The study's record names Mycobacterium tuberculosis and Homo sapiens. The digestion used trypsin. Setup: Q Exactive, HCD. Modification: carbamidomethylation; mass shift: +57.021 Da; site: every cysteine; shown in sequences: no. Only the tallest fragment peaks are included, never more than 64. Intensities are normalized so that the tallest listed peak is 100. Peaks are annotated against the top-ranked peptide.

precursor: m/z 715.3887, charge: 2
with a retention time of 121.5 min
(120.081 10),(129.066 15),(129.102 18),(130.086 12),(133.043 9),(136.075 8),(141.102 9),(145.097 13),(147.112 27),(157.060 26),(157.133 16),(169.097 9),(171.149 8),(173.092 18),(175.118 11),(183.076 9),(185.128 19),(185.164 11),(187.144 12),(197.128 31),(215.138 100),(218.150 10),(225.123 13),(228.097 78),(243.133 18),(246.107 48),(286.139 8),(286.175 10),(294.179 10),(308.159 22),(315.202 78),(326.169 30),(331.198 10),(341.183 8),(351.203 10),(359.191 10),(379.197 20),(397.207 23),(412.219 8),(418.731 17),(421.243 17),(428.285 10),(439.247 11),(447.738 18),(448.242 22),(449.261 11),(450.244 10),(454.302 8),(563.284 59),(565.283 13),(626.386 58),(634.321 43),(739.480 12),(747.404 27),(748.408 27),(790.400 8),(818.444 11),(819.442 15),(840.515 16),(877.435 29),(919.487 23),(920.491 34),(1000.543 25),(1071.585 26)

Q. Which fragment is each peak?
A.
147.112: y1 +K
218.150: y2 +A
315.202: y3 +P
428.285: y4 +L
626.386: y6 +PT
840.515: y8 +TL
1000.543: y9 +C
1071.585: y10 +A
246.107: b3 +SSA
359.191: b4 +L
129.102: y1-H2O
130.086: y1-NH3
157.060: b2-H2O
228.097: b3-H2O
341.183: b4-H2O
412.219: b5-H2O
331.198: a4
133.043: imm C(cam)

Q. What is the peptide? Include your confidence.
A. {"SSALACTLPTLPAK": "confident"}

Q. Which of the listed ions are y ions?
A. y1, y2, y3, y4, y6, y8, y9 and y10.

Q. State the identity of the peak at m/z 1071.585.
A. Peak m/z 1071.585 -> y10: the last 10 residues (ACTLPTLPAK), charge 1+.

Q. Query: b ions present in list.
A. b3 and b4.

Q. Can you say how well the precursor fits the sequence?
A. Calculation gives m/z 715.3896, hence an error of -1.3 ppm.